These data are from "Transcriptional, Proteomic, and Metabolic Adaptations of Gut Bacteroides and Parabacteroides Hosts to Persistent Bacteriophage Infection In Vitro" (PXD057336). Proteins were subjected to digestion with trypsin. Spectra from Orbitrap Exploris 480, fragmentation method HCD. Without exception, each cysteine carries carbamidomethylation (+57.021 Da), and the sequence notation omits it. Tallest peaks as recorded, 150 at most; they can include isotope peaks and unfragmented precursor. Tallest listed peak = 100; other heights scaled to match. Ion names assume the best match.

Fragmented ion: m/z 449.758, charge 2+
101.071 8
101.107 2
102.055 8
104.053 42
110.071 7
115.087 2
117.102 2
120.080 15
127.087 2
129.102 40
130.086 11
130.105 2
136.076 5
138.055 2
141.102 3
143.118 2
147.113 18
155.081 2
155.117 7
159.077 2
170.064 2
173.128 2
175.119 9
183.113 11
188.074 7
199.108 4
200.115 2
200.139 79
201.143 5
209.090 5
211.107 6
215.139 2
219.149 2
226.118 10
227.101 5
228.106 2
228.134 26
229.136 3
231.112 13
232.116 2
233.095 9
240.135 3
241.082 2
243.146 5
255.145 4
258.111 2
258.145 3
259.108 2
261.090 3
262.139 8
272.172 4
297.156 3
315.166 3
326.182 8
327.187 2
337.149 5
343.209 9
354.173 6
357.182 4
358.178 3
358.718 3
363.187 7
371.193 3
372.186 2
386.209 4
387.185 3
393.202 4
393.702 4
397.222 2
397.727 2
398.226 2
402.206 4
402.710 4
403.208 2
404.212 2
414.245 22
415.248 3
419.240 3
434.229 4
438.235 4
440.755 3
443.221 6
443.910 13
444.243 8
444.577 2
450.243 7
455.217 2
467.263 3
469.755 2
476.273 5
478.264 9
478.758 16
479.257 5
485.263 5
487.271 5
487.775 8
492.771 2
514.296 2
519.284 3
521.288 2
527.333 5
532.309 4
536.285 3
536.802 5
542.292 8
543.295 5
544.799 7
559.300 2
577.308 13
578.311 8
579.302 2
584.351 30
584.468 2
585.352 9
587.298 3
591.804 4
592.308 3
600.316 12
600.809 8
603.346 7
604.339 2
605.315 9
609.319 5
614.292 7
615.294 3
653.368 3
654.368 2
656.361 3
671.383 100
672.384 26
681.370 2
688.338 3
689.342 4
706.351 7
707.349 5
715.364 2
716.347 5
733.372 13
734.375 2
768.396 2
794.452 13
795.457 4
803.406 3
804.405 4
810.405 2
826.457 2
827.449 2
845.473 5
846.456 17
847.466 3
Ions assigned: 175.119 y1 +R, 343.209 y3 +PA, 414.245 y4 +A, 527.333 y5 +I, 584.351 y6 +G, 671.383 y7 +S, 228.134 b2 +NL, 315.166 b3 +S, 372.186 b4 +G, 653.368 b7 +IAP, 326.182 y3-NH3, 397.222 y4-NH3, 211.107 b2-NH3, 297.156 b3-H2O, 354.173 b4-H2O, 467.263 b5-H2O, 200.139 a2, 440.755 p-H2O(2+), 240.135 int. APA, 258.145 int. LSG, 201.143 a2 iso1, 229.136 b2 iso1, 327.187 y3-NH3 iso1, 415.248 y4 iso1, 585.352 y6 iso1, 654.368 b7 iso1, 672.384 y7 iso1
Shortlist:
1) NLSGIAPAR, 0.99
Mods: none
Intensity explained: 35%
Bonds covered: 7 of 8
Measured neutral mass: 897.501 Da
Termini: one end was not made by the enzyme